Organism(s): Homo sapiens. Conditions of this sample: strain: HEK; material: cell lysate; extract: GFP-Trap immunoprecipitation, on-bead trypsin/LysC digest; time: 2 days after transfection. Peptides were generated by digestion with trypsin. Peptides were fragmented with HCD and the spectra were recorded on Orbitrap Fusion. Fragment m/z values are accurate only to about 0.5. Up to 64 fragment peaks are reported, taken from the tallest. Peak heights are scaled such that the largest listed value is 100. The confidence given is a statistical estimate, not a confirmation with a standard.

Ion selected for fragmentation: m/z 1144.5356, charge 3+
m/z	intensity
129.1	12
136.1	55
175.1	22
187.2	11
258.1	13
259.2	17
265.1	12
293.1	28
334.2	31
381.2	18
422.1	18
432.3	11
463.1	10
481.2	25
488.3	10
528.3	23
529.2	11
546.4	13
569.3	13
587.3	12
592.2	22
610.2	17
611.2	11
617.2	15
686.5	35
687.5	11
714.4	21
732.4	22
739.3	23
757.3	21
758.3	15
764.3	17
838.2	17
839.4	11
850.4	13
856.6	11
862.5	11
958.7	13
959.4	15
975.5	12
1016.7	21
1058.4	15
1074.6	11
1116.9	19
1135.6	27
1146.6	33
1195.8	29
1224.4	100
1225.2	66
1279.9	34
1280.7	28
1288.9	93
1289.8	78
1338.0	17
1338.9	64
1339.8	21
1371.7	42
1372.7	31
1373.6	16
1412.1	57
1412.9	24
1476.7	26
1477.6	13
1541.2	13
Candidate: STYEEFVEGTGSLDEDTSLPEGLKDWNKER
Conf.: almost certain, 99%
PTMs: none | Theoretical neutral mass: 3430.5689 Da | Precursor error: +4.7 ppm | Share of listed intensity explained: 54% | Bond coverage: 16 of 29 | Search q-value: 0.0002 | Source protein: Mitochondrial inner membrane m-AAA protease component AFG3L2 (AFG3L2, Q9Y4W6) | Location: 754-783
Fragment assignments:
* 136.1 = immonium Y
* 175.1 = y1
* 334.2 = b3-H2O
* 432.3 = y3
* 463.1 = b4-H2O
* 481.2 = b4
* 488.3 = y7++
* 528.3 = y4-H2O
* 546.4 = y4
* 592.2 = b5-H2O
* 610.2 = b5
* 686.5 = y11++
* 714.4 = y5-H2O
* 732.4 = y5
* 739.3 = b6-H2O
* 757.3 = b6
* 856.6 = b7
* 959.4 = y16++
* 975.5 = y7
* 1016.7 = y17++
* 1116.9 = y19++
* 1195.8 = y21++
* 1224.4 = y22++
* 1288.9 = y23++
* 1338.0 = y24++
* 1371.7 = y11
* 1372.7 = y11 isotope
* 1412.1 = y25++
* 1476.7 = y26++
* 1541.2 = y27++